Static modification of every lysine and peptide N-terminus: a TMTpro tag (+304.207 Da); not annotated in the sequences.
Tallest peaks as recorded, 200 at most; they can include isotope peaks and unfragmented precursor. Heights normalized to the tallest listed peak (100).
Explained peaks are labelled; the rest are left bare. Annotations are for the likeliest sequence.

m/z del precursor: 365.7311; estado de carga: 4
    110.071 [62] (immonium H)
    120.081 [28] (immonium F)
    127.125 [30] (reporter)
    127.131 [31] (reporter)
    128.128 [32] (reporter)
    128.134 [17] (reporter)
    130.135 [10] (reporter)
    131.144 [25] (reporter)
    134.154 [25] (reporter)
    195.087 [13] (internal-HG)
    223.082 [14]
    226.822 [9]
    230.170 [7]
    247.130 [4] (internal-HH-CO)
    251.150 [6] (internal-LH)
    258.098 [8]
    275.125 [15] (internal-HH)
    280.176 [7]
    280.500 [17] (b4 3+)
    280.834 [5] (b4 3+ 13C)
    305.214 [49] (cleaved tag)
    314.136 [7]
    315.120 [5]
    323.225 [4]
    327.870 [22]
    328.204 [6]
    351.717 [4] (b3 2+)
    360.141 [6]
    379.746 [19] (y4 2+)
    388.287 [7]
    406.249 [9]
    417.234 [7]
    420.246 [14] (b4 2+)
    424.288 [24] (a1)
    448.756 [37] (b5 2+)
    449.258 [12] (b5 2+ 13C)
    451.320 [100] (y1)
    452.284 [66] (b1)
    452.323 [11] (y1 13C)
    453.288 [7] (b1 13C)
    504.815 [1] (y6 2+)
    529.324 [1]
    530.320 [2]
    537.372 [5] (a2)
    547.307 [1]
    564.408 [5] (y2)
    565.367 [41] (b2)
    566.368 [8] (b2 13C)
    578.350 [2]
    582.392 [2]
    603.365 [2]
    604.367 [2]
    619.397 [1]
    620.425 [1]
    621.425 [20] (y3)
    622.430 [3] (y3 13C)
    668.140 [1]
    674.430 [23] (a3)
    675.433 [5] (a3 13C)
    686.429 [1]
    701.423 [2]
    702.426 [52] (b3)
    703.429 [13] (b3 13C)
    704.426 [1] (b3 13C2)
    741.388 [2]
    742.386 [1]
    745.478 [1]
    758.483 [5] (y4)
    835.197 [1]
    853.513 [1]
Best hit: FLHHGIK [99%]
Molecular formula: C57[13C]14H112N14[15N]4O14
Precursor error: -0.2 ppm
Bond coverage: 6 of 6
Residues the ladder does not order: none

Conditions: enzyme=trypsin. These spectra were measured on Orbitrap Fusion Lumos.